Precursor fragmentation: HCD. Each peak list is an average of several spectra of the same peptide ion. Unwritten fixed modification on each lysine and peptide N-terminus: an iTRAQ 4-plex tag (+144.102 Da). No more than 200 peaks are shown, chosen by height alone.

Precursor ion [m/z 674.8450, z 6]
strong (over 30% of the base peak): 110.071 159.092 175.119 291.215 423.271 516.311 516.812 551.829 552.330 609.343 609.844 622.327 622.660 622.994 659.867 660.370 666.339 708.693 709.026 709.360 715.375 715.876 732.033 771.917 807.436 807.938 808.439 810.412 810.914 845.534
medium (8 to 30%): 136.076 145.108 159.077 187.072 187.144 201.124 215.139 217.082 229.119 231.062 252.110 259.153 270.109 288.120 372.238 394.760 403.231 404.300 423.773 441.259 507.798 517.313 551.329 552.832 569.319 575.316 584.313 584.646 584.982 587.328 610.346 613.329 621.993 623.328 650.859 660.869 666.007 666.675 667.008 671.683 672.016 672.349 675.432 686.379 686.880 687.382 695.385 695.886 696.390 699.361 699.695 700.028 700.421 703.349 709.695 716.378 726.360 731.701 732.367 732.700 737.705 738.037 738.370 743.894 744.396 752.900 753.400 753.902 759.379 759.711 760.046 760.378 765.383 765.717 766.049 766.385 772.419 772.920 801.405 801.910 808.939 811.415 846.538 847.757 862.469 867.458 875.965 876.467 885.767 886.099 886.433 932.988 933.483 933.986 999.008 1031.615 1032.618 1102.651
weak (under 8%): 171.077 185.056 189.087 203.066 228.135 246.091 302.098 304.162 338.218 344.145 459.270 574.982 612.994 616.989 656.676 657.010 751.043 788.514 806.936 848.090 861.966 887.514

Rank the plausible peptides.
NLSQILSDREEIAHNMQSTLDDATDAWGIKVER
Conf.: near certain, 99%

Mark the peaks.
y_1 (175.119); y_2 (304.162); y_3 (403.231); y_4 2+ (338.218); y_5 (788.514); y_5 2+ (394.760); y_6 (845.534); y_6 2+ (423.271); y_7 (1031.615); y_7 2+ (516.311); y_8 (1102.651); y_8 2+ (551.829); y_9 2+ (609.343); y_10 2+ (659.867); y_11 2+ (695.385); y_12 2+ (752.900); y_13 2+ (810.412); y_19 3+ (765.383); b_1 (259.153); b_2 (372.238); b_3 (459.270); b_4 (587.328); b_10 2+ (650.859); b_11 2+ (715.375); b_12 2+ (771.917); b_13 2+ (807.436); b_14 2+ (875.965); b_14 3+ (584.313); b_15 2+ (932.988); b_15 3+ (622.327); b_16 3+ (666.007); b_17 3+ (708.693); b_18 3+ (737.705); b_22 3+ (885.767); y_7-NH3 2+ (507.798); y_11-H2O 2+ (686.379); y_12-H2O 2+ (743.894); y_13-H2O 2+ (801.405); b_3-H2O (441.259); b_4-H2O (569.319); b_14-NH3 2+ (867.458); int(DA-CO) (159.077); int(ST-H2O) (171.077); int(SD-H2O) (185.056); int(DA) (187.072); int(TL-CO) (187.144); int(ST) (189.087); int(LS) (201.124); int(SD) (203.066); int(TL) (215.139); int(TD) (217.082); int(LD) (229.119); int(DD) (231.062); int(NM) (246.091); int(HN) (252.110); int(DAT-H2O) (270.109); int(DAT) (288.120); int(DDA) (302.098); int(LDD) (344.145); imm. H (110.071); imm. W (159.092); whole tag (145.108); y_6 2+ M+1 (423.773); y_7 2+ M+1 (516.812); y_7 2+ M+2 (517.313); y_8 2+ M+1 (552.330); y_8 2+ M+2 (552.832); b_14 3+ M+1 (584.646); b_14 3+ M+2 (584.982); y_9 2+ M+1 (609.844); y_9 2+ M+2 (610.346); b_15 3+ M+1 (622.660); b_15 3+ M+2 (622.994); b_15 3+ M+3 (623.328); y_10 2+ M+1 (660.370); y_10 2+ M+2 (660.869); b_16 3+ M+1 (666.339); b_16 3+ M+2 (666.675); b_16 3+ M+3 (667.008); y_11-H2O 2+ M+1 (686.880); y_11-H2O 2+ M+2 (687.382); y_11 2+ M+1 (695.886); y_11 2+ M+2 (696.390); b_17 3+ M+1 (709.026); b_17 3+ M+2 (709.360); b_17 3+ M+3 (709.695); b_11 2+ M+1 (715.876); b_11 2+ M+2 (716.378); b_18 3+ M+1 (738.037); b_18 3+ M+2 (738.370); y_12-H2O 2+ M+1 (744.396); y_12 2+ M+1 (753.400); y_12 2+ M+2 (753.902); y_19 3+ M+1 (765.717); y_19 3+ M+2 (766.049); y_19 3+ M+3 (766.385); b_12 2+ M+1 (772.419); b_12 2+ M+2 (772.920); y_13-H2O 2+ M+1 (801.910); b_13 2+ M+1 (807.938); b_13 2+ M+2 (808.439); b_13 2+ M+3 (808.939); y_13 2+ M+1 (810.914); y_13 2+ M+2 (811.415); y_6 M+1 (846.538); b_14 2+ M+1 (876.467); b_22 3+ M+1 (886.099); b_22 3+ M+2 (886.433); b_15 2+ M+1 (933.483); b_15 2+ M+2 (933.986); y_7 M+1 (1032.618)

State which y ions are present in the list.
y1, y2, y3, y4, y5, y6, y7, y8, y9, y10, y11, y12, y13 and y19.

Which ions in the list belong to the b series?
b1, b2, b3, b4, b10, b11, b12, b13, b14, b15, b16, b17, b18 and b22.

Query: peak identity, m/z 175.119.
The ion y_1 gives the peak at m/z 175.119; it corresponds to the last residue (R), charge 1+.